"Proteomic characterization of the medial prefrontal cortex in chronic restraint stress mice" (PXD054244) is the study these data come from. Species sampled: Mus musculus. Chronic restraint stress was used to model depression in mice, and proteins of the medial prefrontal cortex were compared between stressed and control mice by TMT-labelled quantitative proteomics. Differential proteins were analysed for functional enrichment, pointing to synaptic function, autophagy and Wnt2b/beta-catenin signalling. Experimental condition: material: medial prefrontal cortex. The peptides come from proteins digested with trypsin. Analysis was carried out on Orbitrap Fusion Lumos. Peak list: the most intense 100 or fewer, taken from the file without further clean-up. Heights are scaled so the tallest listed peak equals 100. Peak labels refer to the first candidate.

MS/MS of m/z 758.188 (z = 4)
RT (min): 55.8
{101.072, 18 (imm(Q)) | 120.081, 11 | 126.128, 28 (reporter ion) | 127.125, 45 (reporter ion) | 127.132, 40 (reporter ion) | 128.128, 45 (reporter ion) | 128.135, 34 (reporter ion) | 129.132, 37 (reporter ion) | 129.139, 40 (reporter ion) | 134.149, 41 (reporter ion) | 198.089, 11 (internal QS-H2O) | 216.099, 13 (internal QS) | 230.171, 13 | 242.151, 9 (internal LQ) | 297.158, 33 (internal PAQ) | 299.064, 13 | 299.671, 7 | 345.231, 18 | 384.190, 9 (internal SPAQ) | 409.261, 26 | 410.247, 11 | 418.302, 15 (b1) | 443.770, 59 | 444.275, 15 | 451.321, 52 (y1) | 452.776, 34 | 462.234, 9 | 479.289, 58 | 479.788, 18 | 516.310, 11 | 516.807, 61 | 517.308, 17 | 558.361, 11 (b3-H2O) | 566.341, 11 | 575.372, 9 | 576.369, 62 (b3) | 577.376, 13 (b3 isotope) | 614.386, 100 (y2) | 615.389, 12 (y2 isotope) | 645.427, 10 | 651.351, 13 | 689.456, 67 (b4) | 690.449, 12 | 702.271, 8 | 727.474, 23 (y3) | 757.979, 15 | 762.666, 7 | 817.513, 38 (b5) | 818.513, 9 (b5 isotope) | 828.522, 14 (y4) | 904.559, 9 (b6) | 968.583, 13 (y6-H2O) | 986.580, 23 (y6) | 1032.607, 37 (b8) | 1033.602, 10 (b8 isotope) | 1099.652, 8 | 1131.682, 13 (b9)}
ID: (tmtpro)-ISALQSAGVVVSMSPAQLGTTIYK(tmtpro) (prob. 99%)
Mods: a TMTpro tag on the N-terminus and a TMTpro tag on K24 | Molecular formula: C123[13C]14H231N29[15N]4O40S | Share of listed intensity explained: 66% | Protein: Succinate--CoA ligase [ADP/GDP-forming] subunit alpha, mitochondrial (Suclg1, Q9WUM5) | Organism: Mus musculus | Measured neutral mass: 3028.723 Da | Residues the ladder does not order: S2-A3, A7-G8, V10-L18, G19-T20